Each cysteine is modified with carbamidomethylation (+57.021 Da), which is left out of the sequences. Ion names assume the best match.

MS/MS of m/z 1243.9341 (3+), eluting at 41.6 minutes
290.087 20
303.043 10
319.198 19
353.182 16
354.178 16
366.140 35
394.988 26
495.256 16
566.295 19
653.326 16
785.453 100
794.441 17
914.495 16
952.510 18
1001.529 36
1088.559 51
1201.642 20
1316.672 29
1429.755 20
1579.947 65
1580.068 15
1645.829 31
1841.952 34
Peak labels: y3 +TAK at 319.198, y7 at 785.453, y8 +E at 914.495, y9 +S at 1001.529, y10 +S at 1088.559, y11 +L at 1201.642, y12 +D at 1316.672, y13 +L at 1429.755, y15 +SE at 1645.829, y17 +PV at 1841.952, b9 at 794.441, b11 +AS at 952.510, internal SPPA at 353.182, internal PQQ at 354.178, internal PPASAA at 495.256
ID: LVSPPASAAASSPSSSPS(+79.97)PQPVSELDLSSEPQQLTAK with an M+2 precursor (30%); LVSPPASAAASSPSSS(+79.97)PSPQPVSELDLSSEPQQLTAK with an M+2 precursor (30%); LVSPPASAAASS(+79.97)PSSSPSPQPVSELDLSSEPQQLTAK with an M+2 precursor (10%); LVSPPASAAASSPSS(+79.97)SPSPQPVSELDLSSEPQQLTAK with an M+2 precursor (5%)

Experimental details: This one is from Homo sapiens. The study examines how the DNA double strand break inducer etoposide changes phosphorylation of the NF-kB subunit RelA and its binding partners over time in U2OS cells. HA-RelA was immunoprecipitated from cells treated with etoposide for 30, 60 or 120 min or with DMSO vehicle, with three biological replicates each. Phosphopeptides were then quantified label-free. The sample: strain: U2OS; material: cells; genotype: stable HA-RelA expression; treatment: etoposide; dose: 50 µM; time: 120 min; medium: DMEM with 10% FBS; extract: anti-HA RelA immunoprecipitation, TiO2 phosphopeptide enrichment. Proteolysis was carried out with trypsin. Note that the data were acquired on Q Exactive HF with HCD fragmentation.